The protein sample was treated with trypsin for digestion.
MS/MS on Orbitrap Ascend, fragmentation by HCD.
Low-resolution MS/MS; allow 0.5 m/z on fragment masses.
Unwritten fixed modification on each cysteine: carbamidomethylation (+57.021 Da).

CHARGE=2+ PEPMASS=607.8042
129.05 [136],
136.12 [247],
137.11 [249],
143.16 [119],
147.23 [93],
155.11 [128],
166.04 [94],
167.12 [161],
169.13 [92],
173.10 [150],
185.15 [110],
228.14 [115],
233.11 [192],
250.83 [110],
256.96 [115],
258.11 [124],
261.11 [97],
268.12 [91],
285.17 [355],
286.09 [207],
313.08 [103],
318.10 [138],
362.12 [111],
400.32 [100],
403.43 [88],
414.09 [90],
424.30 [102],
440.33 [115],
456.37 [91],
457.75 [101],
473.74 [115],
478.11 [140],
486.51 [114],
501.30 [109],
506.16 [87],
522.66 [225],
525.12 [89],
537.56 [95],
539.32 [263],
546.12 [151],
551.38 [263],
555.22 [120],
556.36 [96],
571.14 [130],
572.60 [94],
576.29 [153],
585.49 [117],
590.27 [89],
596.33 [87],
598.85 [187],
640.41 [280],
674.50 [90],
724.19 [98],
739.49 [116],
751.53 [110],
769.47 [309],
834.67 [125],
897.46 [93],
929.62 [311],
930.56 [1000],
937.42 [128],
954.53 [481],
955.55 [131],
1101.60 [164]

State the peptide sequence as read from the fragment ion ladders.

The neutral mass calculated from the precursor m/z 607.8042 and charge 2+ is 1213.594 Da.

y series, reading in from the C-terminus, initial value water plus a proton (19.018):
y(n) 185.15: +166.13 = a gap that this step does not resolve
y(n) 539.32: +354.17 = a gap that this step does not resolve
y(n) 640.41: +101.09 = T
y(n) 769.47: +129.06 = E
y(n) 897.46: +127.99 = K/Q
y(n) 954.53: +57.07 = G
y(n) 1101.60: +147.07 = F
Beyond the last y ion, up to the whole peptide (MH+): 113.00 = L/I

In the b series, reading runs from the N-terminus and begins at a proton (1.007):
b2 261.11: +260.10 = tentatively E + M, or F + L/I, or L/I + M(+15.99), or P + Y, order unknown
b3 318.10: +56.99 = G

The steps fix LFG(K/Q)ET[354.17][166.13], where a mass stands for residues that they leave open. Mass does not tell L from I, so L stands for either.

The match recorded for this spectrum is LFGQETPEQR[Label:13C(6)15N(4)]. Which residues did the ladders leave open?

The gap of 354.17 is PEQ, calculated 354.154.
The gap of 166.13 is R[Label:13C(6)15N(4)], calculated 166.109.
The peptide's calculated mass is 1213.597 Da.

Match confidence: firm, 99%
Annotation: 185.15: y1 | 261.11: b2 | 318.10: b3 | 424.30: y3-H2O | 539.32: y4 | 551.38: y9²⁺ | 598.85: precursor-H2O²⁺ | 640.41: y5 | 769.47: y6 | 897.46: y7 | 954.53: y8 | 955.55: y8 M+1 | 1101.60: y9